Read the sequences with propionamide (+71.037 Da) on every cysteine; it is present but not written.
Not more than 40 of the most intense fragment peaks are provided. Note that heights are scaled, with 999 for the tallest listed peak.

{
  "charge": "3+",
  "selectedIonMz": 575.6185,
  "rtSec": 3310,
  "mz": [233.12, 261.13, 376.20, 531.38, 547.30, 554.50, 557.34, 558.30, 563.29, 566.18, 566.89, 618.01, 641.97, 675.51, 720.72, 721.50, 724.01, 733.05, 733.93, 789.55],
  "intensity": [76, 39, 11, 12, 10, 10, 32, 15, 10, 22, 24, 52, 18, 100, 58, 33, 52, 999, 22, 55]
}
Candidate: FIDN(+0.98)GIGMTEEEIKK - 65%
Explained peaks:
| m/z | ion |
|---|---|
| 733.05 | y13²⁺ |
| 675.51 | y12²⁺ |
| 233.12 | a2 |
| 789.55 | y14²⁺ |
| 618.01 | y11²⁺ |
| 724.01 | y13-H2O²⁺ |
| 261.13 | b2 |
| 376.20 | b3 |

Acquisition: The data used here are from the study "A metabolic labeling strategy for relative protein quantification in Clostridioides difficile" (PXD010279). This sample is of Clostridioides difficile 630 origin. The study establishes 15N metabolic labeling for relative protein quantification in Clostridioides difficile 630Δerm. Cytosolic proteomes of cells grown in complex medium (BHI) and two minimal media (CDMM, CDCM), harvested in late exponential and early stationary phase in biological triplicates, were spiked with a 15N-labelled heavy standard and compared with label-free quantification (NSAF, LFQ). Conditions of this sample: strain: 630Δerm; material: cells; extract: cytosolic protein fraction; medium: brain heart infusion (BHI) complex medium; time: late exponential phase; internal standard: 15N-labelled cells grown on 15N-CDCM. Peptides were generated by digestion with trypsin. Acquired on LTQ Orbitrap Velos with CID. Fragments were measured at unit resolution, so match them within 0.5 m/z.